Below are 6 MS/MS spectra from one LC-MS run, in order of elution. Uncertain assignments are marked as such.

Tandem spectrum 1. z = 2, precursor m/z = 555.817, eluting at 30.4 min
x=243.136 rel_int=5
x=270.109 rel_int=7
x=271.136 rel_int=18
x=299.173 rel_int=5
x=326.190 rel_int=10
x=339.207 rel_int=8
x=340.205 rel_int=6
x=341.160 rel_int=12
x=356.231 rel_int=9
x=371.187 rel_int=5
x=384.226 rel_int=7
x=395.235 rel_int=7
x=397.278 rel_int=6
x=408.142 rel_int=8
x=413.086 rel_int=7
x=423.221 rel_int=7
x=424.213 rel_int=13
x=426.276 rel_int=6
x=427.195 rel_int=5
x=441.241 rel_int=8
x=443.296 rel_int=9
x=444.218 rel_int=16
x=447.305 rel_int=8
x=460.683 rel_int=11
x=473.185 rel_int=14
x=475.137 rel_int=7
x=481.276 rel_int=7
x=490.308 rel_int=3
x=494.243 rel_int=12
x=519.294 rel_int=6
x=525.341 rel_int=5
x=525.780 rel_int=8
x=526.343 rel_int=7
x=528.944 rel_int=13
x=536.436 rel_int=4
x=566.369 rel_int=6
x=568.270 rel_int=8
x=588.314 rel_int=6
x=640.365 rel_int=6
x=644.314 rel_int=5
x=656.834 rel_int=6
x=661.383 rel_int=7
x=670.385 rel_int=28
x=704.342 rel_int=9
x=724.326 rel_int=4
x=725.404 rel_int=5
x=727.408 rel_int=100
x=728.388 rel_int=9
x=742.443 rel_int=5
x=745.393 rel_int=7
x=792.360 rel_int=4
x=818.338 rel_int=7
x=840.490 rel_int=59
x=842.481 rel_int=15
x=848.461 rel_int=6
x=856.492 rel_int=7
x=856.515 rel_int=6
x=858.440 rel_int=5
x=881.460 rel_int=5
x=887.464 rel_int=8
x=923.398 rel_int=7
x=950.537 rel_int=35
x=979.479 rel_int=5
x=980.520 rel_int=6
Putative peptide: AAQLGILPGDR 0.90
Explained intensity: 45%
Bond coverage: 4 of 10
Observed mass: 1109.619 Da
Fragment ions:
x=243.136 rel_int=5 label=n/a
x=270.109 rel_int=7 label=internal-PGD
x=271.136 rel_int=18 label=b3+
x=299.173 rel_int=5 label=n/a
x=326.190 rel_int=10 label=n/a
x=339.207 rel_int=8 label=n/a
x=340.205 rel_int=6 label=n/a
x=341.160 rel_int=12 label=n/a
x=356.231 rel_int=9 label=n/a
x=371.187 rel_int=5 label=n/a
x=384.226 rel_int=7 label=b4+
x=395.235 rel_int=7 label=n/a
x=397.278 rel_int=6 label=internal-LGIL
x=408.142 rel_int=8 label=n/a
x=413.086 rel_int=7 label=n/a
x=423.221 rel_int=7 label=n/a
x=424.213 rel_int=13 label=b5-NH3+
x=426.276 rel_int=6 label=n/a
x=427.195 rel_int=5 label=y4-NH3+
x=441.241 rel_int=8 label=b5+
x=443.296 rel_int=9 label=n/a
x=444.218 rel_int=16 label=y4+
x=447.305 rel_int=8 label=n/a
x=460.683 rel_int=11 label=n/a
x=473.185 rel_int=14 label=n/a
x=475.137 rel_int=7 label=n/a
x=481.276 rel_int=7 label=n/a
x=490.308 rel_int=3 label=n/a
x=494.243 rel_int=12 label=n/a
x=519.294 rel_int=6 label=n/a
x=525.341 rel_int=5 label=n/a
x=525.780 rel_int=8 label=n/a
x=526.343 rel_int=7 label=n/a
x=528.944 rel_int=13 label=n/a
x=536.436 rel_int=4 label=n/a
x=566.369 rel_int=6 label=n/a
x=568.270 rel_int=8 label=n/a
x=588.314 rel_int=6 label=n/a
x=640.365 rel_int=6 label=n/a
x=644.314 rel_int=5 label=n/a
x=656.834 rel_int=6 label=n/a
x=661.383 rel_int=7 label=n/a
x=670.385 rel_int=28 label=y6+
x=704.342 rel_int=9 label=n/a
x=724.326 rel_int=4 label=n/a
x=725.404 rel_int=5 label=n/a
x=727.408 rel_int=100 label=y7+
x=728.388 rel_int=9 label=n/a
x=742.443 rel_int=5 label=n/a
x=745.393 rel_int=7 label=n/a
x=792.360 rel_int=4 label=n/a
x=818.338 rel_int=7 label=n/a
x=840.490 rel_int=59 label=y8+
x=842.481 rel_int=15 label=n/a
x=848.461 rel_int=6 label=n/a
x=856.492 rel_int=7 label=n/a
x=856.515 rel_int=6 label=n/a
x=858.440 rel_int=5 label=n/a
x=881.460 rel_int=5 label=n/a
x=887.464 rel_int=8 label=n/a
x=923.398 rel_int=7 label=n/a
x=950.537 rel_int=35 label=y9-H2O+
x=979.479 rel_int=5 label=n/a
x=980.520 rel_int=6 label=n/a

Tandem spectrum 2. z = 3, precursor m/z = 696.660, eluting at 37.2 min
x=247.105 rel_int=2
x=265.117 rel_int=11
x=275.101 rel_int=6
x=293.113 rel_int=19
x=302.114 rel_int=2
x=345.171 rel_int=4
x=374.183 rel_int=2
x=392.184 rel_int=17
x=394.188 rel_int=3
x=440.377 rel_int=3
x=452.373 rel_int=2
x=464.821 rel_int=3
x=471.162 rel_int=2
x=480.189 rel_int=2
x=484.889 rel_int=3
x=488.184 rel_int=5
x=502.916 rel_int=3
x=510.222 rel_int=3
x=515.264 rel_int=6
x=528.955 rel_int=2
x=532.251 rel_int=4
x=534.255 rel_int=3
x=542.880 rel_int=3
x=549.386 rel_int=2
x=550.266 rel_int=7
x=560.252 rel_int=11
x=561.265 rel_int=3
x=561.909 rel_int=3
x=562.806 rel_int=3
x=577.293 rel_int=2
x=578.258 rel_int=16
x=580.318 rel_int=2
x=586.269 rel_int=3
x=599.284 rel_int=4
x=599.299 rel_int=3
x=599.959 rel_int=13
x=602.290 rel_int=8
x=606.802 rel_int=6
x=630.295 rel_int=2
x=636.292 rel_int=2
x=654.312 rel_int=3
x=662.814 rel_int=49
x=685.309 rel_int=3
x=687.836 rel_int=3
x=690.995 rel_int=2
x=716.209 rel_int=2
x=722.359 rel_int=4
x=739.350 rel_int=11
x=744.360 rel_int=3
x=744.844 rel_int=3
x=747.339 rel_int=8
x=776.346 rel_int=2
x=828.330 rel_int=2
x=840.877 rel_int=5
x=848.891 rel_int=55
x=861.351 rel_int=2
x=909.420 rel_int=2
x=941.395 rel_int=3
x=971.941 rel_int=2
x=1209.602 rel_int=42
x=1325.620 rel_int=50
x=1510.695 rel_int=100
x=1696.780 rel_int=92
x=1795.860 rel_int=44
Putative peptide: EYVWWDGAQTLHSPADGR 0.90
Explained intensity: 74%
Bond coverage: 8 of 17
Observed mass: 2086.958 Da
Fragment ions:
x=247.105 rel_int=2 label=n/a
x=265.117 rel_int=11 label=a2+
x=275.101 rel_int=6 label=b2-H2O+
x=293.113 rel_int=19 label=b2+
x=302.114 rel_int=2 label=internal-WD
x=345.171 rel_int=4 label=n/a
x=374.183 rel_int=2 label=n/a
x=392.184 rel_int=17 label=b3+
x=394.188 rel_int=3 label=n/a
x=440.377 rel_int=3 label=n/a
x=452.373 rel_int=2 label=n/a
x=464.821 rel_int=3 label=n/a
x=471.162 rel_int=2 label=n/a
x=480.189 rel_int=2 label=n/a
x=484.889 rel_int=3 label=n/a
x=488.184 rel_int=5 label=n/a
x=502.916 rel_int=3 label=n/a
x=510.222 rel_int=3 label=n/a
x=515.264 rel_int=6 label=y5+
x=528.955 rel_int=2 label=n/a
x=532.251 rel_int=4 label=n/a
x=534.255 rel_int=3 label=n/a
x=542.880 rel_int=3 label=n/a
x=549.386 rel_int=2 label=n/a
x=550.266 rel_int=7 label=a4+
x=560.252 rel_int=11 label=b4-H2O+
x=561.265 rel_int=3 label=n/a
x=561.909 rel_int=3 label=n/a
x=562.806 rel_int=3 label=n/a
x=577.293 rel_int=2 label=n/a
x=578.258 rel_int=16 label=b4+
x=580.318 rel_int=2 label=n/a
x=586.269 rel_int=3 label=n/a
x=599.284 rel_int=4 label=y16+++
x=599.299 rel_int=3 label=n/a
x=599.959 rel_int=13 label=n/a
x=602.290 rel_int=8 label=y6+
x=606.802 rel_int=6 label=n/a
x=630.295 rel_int=2 label=n/a
x=636.292 rel_int=2 label=n/a
x=654.312 rel_int=3 label=y13-NH3++
x=662.814 rel_int=49 label=y13++
x=685.309 rel_int=3 label=n/a
x=687.836 rel_int=3 label=n/a
x=690.995 rel_int=2 label=p-NH3+++
x=716.209 rel_int=2 label=n/a
x=722.359 rel_int=4 label=n/a
x=739.350 rel_int=11 label=y7+
x=744.360 rel_int=3 label=n/a
x=744.844 rel_int=3 label=n/a
x=747.339 rel_int=8 label=y14-NH3++
x=776.346 rel_int=2 label=n/a
x=828.330 rel_int=2 label=n/a
x=840.877 rel_int=5 label=n/a
x=848.891 rel_int=55 label=y15++
x=861.351 rel_int=2 label=b6-H2O+
x=909.420 rel_int=2 label=n/a
x=941.395 rel_int=3 label=n/a
x=971.941 rel_int=2 label=n/a
x=1209.602 rel_int=42 label=y12+
x=1325.620 rel_int=50 label=n/a
x=1510.695 rel_int=100 label=y14+
x=1696.780 rel_int=92 label=y15+
x=1795.860 rel_int=44 label=y16+

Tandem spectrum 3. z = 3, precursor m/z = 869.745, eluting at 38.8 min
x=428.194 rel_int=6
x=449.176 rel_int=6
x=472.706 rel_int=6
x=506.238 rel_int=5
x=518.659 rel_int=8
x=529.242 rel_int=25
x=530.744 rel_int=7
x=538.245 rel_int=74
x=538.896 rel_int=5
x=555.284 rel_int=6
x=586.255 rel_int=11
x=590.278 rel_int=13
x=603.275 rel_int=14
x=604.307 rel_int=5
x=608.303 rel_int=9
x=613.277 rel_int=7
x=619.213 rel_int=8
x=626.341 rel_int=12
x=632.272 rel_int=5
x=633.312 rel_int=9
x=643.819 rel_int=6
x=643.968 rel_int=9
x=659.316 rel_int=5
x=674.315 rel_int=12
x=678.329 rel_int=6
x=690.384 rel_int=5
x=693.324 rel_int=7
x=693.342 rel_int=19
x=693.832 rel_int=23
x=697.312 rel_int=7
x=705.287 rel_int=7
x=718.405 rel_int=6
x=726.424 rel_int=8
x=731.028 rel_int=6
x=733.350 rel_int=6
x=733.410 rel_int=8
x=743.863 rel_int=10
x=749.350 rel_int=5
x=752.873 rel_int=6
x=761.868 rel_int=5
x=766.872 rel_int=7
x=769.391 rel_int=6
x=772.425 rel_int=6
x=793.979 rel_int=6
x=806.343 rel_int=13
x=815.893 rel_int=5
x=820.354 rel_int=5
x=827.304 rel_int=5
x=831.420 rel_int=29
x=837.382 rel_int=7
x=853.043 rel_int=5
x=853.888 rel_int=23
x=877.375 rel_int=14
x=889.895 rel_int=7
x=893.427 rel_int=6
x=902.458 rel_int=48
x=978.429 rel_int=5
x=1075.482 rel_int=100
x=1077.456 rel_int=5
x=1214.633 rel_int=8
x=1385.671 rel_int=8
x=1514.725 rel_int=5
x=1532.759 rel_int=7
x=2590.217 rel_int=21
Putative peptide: APSIGELYAPQSNGFPTATDPC(+57.02)SAR 0.90
Explained intensity: 49%
Bond coverage: 11 of 24
Observed mass: 2606.213 Da
Fragment ions:
x=428.194 rel_int=6 label=n/a
x=449.176 rel_int=6 label=n/a
x=472.706 rel_int=6 label=n/a
x=506.238 rel_int=5 label=n/a
x=518.659 rel_int=8 label=n/a
x=529.242 rel_int=25 label=y10-H2O++
x=530.744 rel_int=7 label=n/a
x=538.245 rel_int=74 label=y10++
x=538.896 rel_int=5 label=n/a
x=555.284 rel_int=6 label=b6+
x=586.255 rel_int=11 label=n/a
x=590.278 rel_int=13 label=y5+
x=603.275 rel_int=14 label=y11-NH3++
x=604.307 rel_int=5 label=n/a
x=608.303 rel_int=9 label=n/a
x=613.277 rel_int=7 label=n/a
x=619.213 rel_int=8 label=n/a
x=626.341 rel_int=12 label=n/a
x=632.272 rel_int=5 label=n/a
x=633.312 rel_int=9 label=n/a
x=643.819 rel_int=6 label=n/a
x=643.968 rel_int=9 label=n/a
x=659.316 rel_int=5 label=n/a
x=674.315 rel_int=12 label=n/a
x=678.329 rel_int=6 label=n/a
x=690.384 rel_int=5 label=n/a
x=693.324 rel_int=7 label=n/a
x=693.342 rel_int=19 label=n/a
x=693.832 rel_int=23 label=n/a
x=697.312 rel_int=7 label=y13++
x=705.287 rel_int=7 label=y6+
x=718.405 rel_int=6 label=n/a
x=726.424 rel_int=8 label=n/a
x=731.028 rel_int=6 label=n/a
x=733.350 rel_int=6 label=n/a
x=733.410 rel_int=8 label=n/a
x=743.863 rel_int=10 label=n/a
x=749.350 rel_int=5 label=n/a
x=752.873 rel_int=6 label=n/a
x=761.868 rel_int=5 label=n/a
x=766.872 rel_int=7 label=n/a
x=769.391 rel_int=6 label=n/a
x=772.425 rel_int=6 label=n/a
x=793.979 rel_int=6 label=n/a
x=806.343 rel_int=13 label=y7+
x=815.893 rel_int=5 label=n/a
x=820.354 rel_int=5 label=n/a
x=827.304 rel_int=5 label=n/a
x=831.420 rel_int=29 label=b8+
x=837.382 rel_int=7 label=n/a
x=853.043 rel_int=5 label=n/a
x=853.888 rel_int=23 label=n/a
x=877.375 rel_int=14 label=y8+
x=889.895 rel_int=7 label=n/a
x=893.427 rel_int=6 label=n/a
x=902.458 rel_int=48 label=b9+
x=978.429 rel_int=5 label=y9+
x=1075.482 rel_int=100 label=y10+
x=1077.456 rel_int=5 label=n/a
x=1214.633 rel_int=8 label=n/a
x=1385.671 rel_int=8 label=b14+
x=1514.725 rel_int=5 label=b15-H2O+
x=1532.759 rel_int=7 label=b15+
x=2590.217 rel_int=21 label=n/a

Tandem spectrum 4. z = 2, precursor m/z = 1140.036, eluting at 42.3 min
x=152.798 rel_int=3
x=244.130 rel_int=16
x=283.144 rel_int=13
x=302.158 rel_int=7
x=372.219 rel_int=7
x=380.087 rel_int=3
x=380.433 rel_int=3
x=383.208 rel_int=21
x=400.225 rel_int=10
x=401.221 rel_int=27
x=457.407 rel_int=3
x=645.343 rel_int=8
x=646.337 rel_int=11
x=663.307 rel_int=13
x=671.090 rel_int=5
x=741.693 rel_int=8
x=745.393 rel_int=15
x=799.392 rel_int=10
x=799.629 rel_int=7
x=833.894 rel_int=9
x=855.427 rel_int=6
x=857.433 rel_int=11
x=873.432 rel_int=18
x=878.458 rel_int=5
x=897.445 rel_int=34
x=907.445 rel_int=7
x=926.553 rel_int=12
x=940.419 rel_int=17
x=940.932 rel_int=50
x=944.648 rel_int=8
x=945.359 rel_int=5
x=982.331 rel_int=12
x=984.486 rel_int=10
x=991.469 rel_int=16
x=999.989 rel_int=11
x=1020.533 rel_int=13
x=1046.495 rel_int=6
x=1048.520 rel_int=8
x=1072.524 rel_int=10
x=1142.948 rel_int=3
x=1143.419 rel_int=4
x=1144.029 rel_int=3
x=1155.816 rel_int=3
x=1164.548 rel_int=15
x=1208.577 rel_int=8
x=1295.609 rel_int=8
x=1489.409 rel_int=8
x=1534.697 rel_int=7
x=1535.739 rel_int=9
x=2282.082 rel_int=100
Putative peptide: TAAGVPFTQDGYSSYGLGNAFR 0.90
Explained intensity: 30%
Bond coverage: 7 of 21
Observed mass: 2278.057 Da
Fragment ions:
x=152.798 rel_int=3 label=n/a
x=244.130 rel_int=16 label=b3+
x=283.144 rel_int=13 label=b4-H2O+
x=302.158 rel_int=7 label=n/a
x=372.219 rel_int=7 label=n/a
x=380.087 rel_int=3 label=n/a
x=380.433 rel_int=3 label=n/a
x=383.208 rel_int=21 label=n/a
x=400.225 rel_int=10 label=b5+
x=401.221 rel_int=27 label=internal-GVPF
x=457.407 rel_int=3 label=n/a
x=645.343 rel_int=8 label=n/a
x=646.337 rel_int=11 label=n/a
x=663.307 rel_int=13 label=n/a
x=671.090 rel_int=5 label=n/a
x=741.693 rel_int=8 label=n/a
x=745.393 rel_int=15 label=b8+
x=799.392 rel_int=10 label=n/a
x=799.629 rel_int=7 label=n/a
x=833.894 rel_int=9 label=n/a
x=855.427 rel_int=6 label=b9-H2O+
x=857.433 rel_int=11 label=n/a
x=873.432 rel_int=18 label=b9+
x=878.458 rel_int=5 label=n/a
x=897.445 rel_int=34 label=y8+
x=907.445 rel_int=7 label=n/a
x=926.553 rel_int=12 label=n/a
x=940.419 rel_int=17 label=y17++
x=940.932 rel_int=50 label=n/a
x=944.648 rel_int=8 label=n/a
x=945.359 rel_int=5 label=n/a
x=982.331 rel_int=12 label=n/a
x=984.486 rel_int=10 label=y9+
x=991.469 rel_int=16 label=n/a
x=999.989 rel_int=11 label=n/a
x=1020.533 rel_int=13 label=n/a
x=1046.495 rel_int=6 label=n/a
x=1048.520 rel_int=8 label=n/a
x=1072.524 rel_int=10 label=n/a
x=1142.948 rel_int=3 label=n/a
x=1143.419 rel_int=4 label=n/a
x=1144.029 rel_int=3 label=n/a
x=1155.816 rel_int=3 label=n/a
x=1164.548 rel_int=15 label=n/a
x=1208.577 rel_int=8 label=b12+
x=1295.609 rel_int=8 label=b13+
x=1489.409 rel_int=8 label=n/a
x=1534.697 rel_int=7 label=y14+
x=1535.739 rel_int=9 label=n/a
x=2282.082 rel_int=100 label=n/a

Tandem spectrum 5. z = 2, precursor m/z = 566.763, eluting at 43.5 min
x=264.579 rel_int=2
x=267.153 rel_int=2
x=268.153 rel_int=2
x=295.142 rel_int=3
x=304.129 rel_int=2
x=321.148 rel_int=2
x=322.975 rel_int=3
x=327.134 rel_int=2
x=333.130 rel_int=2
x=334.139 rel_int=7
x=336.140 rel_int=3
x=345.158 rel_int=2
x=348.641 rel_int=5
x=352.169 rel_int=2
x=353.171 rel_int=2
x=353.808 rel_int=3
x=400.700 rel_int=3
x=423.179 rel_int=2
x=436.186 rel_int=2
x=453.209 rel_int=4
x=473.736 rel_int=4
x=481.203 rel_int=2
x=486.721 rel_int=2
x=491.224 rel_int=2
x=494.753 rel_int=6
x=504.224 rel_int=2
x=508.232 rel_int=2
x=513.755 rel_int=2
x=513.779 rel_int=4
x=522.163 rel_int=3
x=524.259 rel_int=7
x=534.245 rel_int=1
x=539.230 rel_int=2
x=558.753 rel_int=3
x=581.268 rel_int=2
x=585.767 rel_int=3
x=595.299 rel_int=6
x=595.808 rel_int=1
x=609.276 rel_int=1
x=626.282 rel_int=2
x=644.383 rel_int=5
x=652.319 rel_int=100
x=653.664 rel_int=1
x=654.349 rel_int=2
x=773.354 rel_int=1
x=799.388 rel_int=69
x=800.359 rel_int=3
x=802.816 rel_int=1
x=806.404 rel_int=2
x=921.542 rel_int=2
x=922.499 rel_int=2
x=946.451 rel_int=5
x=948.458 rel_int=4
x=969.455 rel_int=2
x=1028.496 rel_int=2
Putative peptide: YYGPAYGWR 0.65
Observed mass: 1131.511 Da
Fragment ions:
x=264.579 rel_int=2 label=n/a
x=267.153 rel_int=2 label=n/a
x=268.153 rel_int=2 label=n/a
x=295.142 rel_int=3 label=n/a
x=304.129 rel_int=2 label=n/a
x=321.148 rel_int=2 label=n/a
x=322.975 rel_int=3 label=n/a
x=327.134 rel_int=2 label=b2+
x=333.130 rel_int=2 label=n/a
x=334.139 rel_int=7 label=n/a
x=336.140 rel_int=3 label=n/a
x=345.158 rel_int=2 label=n/a
x=348.641 rel_int=5 label=n/a
x=352.169 rel_int=2 label=n/a
x=353.171 rel_int=2 label=n/a
x=353.808 rel_int=3 label=n/a
x=400.700 rel_int=3 label=n/a
x=423.179 rel_int=2 label=n/a
x=436.186 rel_int=2 label=n/a
x=453.209 rel_int=4 label=a4+
x=473.736 rel_int=4 label=n/a
x=481.203 rel_int=2 label=b4+
x=486.721 rel_int=2 label=n/a
x=491.224 rel_int=2 label=n/a
x=494.753 rel_int=6 label=n/a
x=504.224 rel_int=2 label=n/a
x=508.232 rel_int=2 label=n/a
x=513.755 rel_int=2 label=n/a
x=513.779 rel_int=4 label=n/a
x=522.163 rel_int=3 label=n/a
x=524.259 rel_int=7 label=n/a
x=534.245 rel_int=1 label=b5-H2O+
x=539.230 rel_int=2 label=n/a
x=558.753 rel_int=3 label=n/a
x=581.268 rel_int=2 label=n/a
x=585.767 rel_int=3 label=n/a
x=595.299 rel_int=6 label=n/a
x=595.808 rel_int=1 label=n/a
x=609.276 rel_int=1 label=n/a
x=626.282 rel_int=2 label=n/a
x=644.383 rel_int=5 label=n/a
x=652.319 rel_int=100 label=y5+
x=653.664 rel_int=1 label=n/a
x=654.349 rel_int=2 label=n/a
x=773.354 rel_int=1 label=n/a
x=799.388 rel_int=69 label=n/a
x=800.359 rel_int=3 label=n/a
x=802.816 rel_int=1 label=n/a
x=806.404 rel_int=2 label=y7+
x=921.542 rel_int=2 label=n/a
x=922.499 rel_int=2 label=n/a
x=946.451 rel_int=5 label=n/a
x=948.458 rel_int=4 label=n/a
x=969.455 rel_int=2 label=y8+
x=1028.496 rel_int=2 label=n/a

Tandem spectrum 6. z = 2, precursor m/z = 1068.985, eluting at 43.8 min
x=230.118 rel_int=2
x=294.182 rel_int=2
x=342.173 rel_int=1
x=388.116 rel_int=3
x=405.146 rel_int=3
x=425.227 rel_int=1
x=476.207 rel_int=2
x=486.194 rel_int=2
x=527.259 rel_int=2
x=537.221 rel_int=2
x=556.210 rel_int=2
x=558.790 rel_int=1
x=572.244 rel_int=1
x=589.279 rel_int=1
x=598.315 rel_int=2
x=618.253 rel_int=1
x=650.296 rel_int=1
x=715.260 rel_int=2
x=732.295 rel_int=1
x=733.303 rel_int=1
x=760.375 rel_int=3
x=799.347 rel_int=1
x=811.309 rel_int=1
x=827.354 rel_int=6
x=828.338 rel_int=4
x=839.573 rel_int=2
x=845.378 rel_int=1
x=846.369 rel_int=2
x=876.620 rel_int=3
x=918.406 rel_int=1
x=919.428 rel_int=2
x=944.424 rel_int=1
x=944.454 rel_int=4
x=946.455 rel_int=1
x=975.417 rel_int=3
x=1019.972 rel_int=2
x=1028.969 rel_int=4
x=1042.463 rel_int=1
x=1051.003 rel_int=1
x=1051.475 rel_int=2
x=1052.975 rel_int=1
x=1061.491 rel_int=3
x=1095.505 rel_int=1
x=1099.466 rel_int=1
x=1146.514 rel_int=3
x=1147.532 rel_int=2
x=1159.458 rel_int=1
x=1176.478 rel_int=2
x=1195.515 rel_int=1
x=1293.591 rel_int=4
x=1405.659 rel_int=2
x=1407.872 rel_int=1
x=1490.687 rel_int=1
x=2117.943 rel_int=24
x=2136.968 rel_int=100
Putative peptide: QEM(+15.99)VNNIFSNPSYATMFK 0.90
Explained intensity: 59%
Bond coverage: 8 of 17
Observed mass: 2135.955 Da
Fragment ions:
x=230.118 rel_int=2 label=a2+
x=294.182 rel_int=2 label=y2+
x=342.173 rel_int=1 label=n/a
x=388.116 rel_int=3 label=b3-NH3+
x=405.146 rel_int=3 label=b3+
x=425.227 rel_int=1 label=y3+
x=476.207 rel_int=2 label=n/a
x=486.194 rel_int=2 label=b4-H2O+
x=527.259 rel_int=2 label=n/a
x=537.221 rel_int=2 label=n/a
x=556.210 rel_int=2 label=n/a
x=558.790 rel_int=1 label=n/a
x=572.244 rel_int=1 label=n/a
x=589.279 rel_int=1 label=n/a
x=598.315 rel_int=2 label=n/a
x=618.253 rel_int=1 label=b5+
x=650.296 rel_int=1 label=n/a
x=715.260 rel_int=2 label=b6-NH3+
x=732.295 rel_int=1 label=b6+
x=733.303 rel_int=1 label=n/a
x=760.375 rel_int=3 label=y6+
x=799.347 rel_int=1 label=n/a
x=811.309 rel_int=1 label=n/a
x=827.354 rel_int=6 label=n/a
x=828.338 rel_int=4 label=n/a
x=839.573 rel_int=2 label=n/a
x=845.378 rel_int=1 label=b7+
x=846.369 rel_int=2 label=n/a
x=876.620 rel_int=3 label=n/a
x=918.406 rel_int=1 label=n/a
x=919.428 rel_int=2 label=n/a
x=944.424 rel_int=1 label=n/a
x=944.454 rel_int=4 label=y8+
x=946.455 rel_int=1 label=n/a
x=975.417 rel_int=3 label=b8-NH3+
x=1019.972 rel_int=2 label=n/a
x=1028.969 rel_int=4 label=n/a
x=1042.463 rel_int=1 label=n/a
x=1051.003 rel_int=1 label=n/a
x=1051.475 rel_int=2 label=n/a
x=1052.975 rel_int=1 label=n/a
x=1061.491 rel_int=3 label=b9-H2O+
x=1095.505 rel_int=1 label=n/a
x=1099.466 rel_int=1 label=n/a
x=1146.514 rel_int=3 label=n/a
x=1147.532 rel_int=2 label=n/a
x=1159.458 rel_int=1 label=n/a
x=1176.478 rel_int=2 label=b10-NH3+
x=1195.515 rel_int=1 label=n/a
x=1293.591 rel_int=4 label=n/a
x=1405.659 rel_int=2 label=y12+
x=1407.872 rel_int=1 label=n/a
x=1490.687 rel_int=1 label=n/a
x=2117.943 rel_int=24 label=n/a
x=2136.968 rel_int=100 label=p+

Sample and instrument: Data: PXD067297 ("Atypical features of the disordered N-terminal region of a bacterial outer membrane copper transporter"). Species sampled: Caulobacter vibrioides NA1000. Periplasmic/OM extraction with Zwittergent, FASP digestion with trypsin or trypsin/Glu-C, nanoElute C18 column, timsTOF Pro PASEF, Mascot search. Conditions of this sample: strain: NA1000; medium: PYE. Enzyme: trypsin. Tandem mass spectra were obtained on timsTOF Pro.